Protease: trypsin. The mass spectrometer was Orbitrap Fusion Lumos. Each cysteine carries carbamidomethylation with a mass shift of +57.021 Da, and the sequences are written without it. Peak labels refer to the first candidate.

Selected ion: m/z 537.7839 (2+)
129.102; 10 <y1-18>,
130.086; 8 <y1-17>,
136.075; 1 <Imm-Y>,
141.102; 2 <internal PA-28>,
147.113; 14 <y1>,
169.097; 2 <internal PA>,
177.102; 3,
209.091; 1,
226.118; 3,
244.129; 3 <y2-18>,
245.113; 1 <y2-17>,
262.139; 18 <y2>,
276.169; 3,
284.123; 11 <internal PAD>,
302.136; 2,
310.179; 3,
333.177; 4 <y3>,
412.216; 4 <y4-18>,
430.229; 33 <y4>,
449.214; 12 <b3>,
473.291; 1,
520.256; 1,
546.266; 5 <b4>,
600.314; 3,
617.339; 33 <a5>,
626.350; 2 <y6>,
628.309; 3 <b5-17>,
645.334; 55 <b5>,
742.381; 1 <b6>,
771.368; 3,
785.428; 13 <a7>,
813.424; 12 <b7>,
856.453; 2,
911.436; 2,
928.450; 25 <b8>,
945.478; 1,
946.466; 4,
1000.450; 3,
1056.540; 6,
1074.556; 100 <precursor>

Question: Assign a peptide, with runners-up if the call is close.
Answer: {"RYEPVPADK": "near certain, 99%"}

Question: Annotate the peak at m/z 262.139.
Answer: Ion y2 is the peak at m/z 262.139: the last 2 residues (DK), charge 1+.

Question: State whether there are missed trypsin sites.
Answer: 1, located after R1.